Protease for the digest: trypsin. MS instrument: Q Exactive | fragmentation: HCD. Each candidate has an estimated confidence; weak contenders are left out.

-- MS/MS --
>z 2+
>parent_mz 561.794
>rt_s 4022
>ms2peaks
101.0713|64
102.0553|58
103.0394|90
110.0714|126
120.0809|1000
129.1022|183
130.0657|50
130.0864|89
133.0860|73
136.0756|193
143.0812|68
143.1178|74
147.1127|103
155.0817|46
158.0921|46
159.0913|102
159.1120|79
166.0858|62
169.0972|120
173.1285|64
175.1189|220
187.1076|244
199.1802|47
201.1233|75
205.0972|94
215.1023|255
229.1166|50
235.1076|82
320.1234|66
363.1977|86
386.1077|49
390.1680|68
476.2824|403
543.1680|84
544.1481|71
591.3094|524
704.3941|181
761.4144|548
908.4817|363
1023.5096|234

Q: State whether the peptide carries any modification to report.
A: None to report.

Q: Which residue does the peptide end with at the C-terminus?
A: Arginine, i.e. R.

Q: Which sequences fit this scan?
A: VDFGIDLTSR
Confidence: 99%

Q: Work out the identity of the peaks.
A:
mz,ion
175.1189,y1
363.1977,y3
476.2824,y4
591.3094,y5
704.3941,y6
761.4144,y7
908.4817,y8
1023.5096,y9
215.1023,b2
158.0921,y1-NH3
187.1076,a2
201.1233,internal ID-CO
205.0972,internal FG
229.1166,internal ID
320.1234,internal DFG
120.0809,immonium F

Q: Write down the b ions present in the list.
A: b2.

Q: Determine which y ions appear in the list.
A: y1, y3, y4, y5, y6, y7, y8 and y9.

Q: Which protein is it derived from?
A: ATP-binding cassette sub-family F member 1 (Dmel\CG1703, Q9VYW4), residues 693 to 702; it is shared, with other genes numbering 1.

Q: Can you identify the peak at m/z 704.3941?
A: Peak at m/z 704.3941, assigned y6: the last 6 residues (IDLTSR), charge 1+.